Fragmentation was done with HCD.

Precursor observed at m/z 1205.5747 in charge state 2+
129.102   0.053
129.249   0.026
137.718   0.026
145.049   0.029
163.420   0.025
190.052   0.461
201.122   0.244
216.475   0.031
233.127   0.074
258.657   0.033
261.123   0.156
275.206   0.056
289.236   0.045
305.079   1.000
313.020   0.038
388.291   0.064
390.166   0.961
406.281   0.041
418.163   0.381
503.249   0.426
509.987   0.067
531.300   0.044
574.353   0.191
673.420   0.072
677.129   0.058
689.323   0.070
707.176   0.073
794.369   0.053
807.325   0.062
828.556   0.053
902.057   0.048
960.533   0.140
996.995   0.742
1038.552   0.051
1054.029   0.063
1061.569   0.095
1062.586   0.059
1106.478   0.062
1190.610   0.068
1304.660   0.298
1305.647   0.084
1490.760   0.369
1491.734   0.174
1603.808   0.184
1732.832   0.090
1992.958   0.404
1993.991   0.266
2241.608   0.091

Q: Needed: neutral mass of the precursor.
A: The m/z less the proton mass (1.00728), all multiplied by 2, is 2409.135 Da.

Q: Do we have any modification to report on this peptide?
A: Affirmative: acetylation on the N-terminus and oxidation on M1.

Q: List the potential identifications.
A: [+42.0106]-M[+15.9949]DIPYELWNETSAEVADLKK
P(correct): 99%

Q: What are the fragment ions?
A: 275.206 = y(2), 388.291 = y(3), 574.353 = y(5), 673.420 = y(6), 960.533 = y(9), 1061.569 = y(10), 531.300 = y(10)++, 1190.610 = y(11), 1304.660 = y(12), 1490.760 = y(13), 1603.808 = y(14), 1992.958 = y(17), 996.995 = y(17)++, 190.052 = b(1), 305.079 = b(2), 418.163 = b(3), 807.325 = b(6), 1106.478 = b(8), 129.102 = y(1)-H2O, 390.166 = a(3), 233.127 = internal PY-CO, 261.123 = internal PY, 503.249 = internal IPYE, 689.323 = internal PYELW

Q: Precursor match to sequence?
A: Theory gives m/z 1205.5778; the error is then -2.5 ppm.

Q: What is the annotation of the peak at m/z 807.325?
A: The ion b(6) gives the peak at m/z 807.325; it corresponds to the first 6 residues (MDIPYE), charge 1+.

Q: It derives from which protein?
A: Protein canopy homolog 3 (CNPY3, Q9BT09), residues 145 to 164.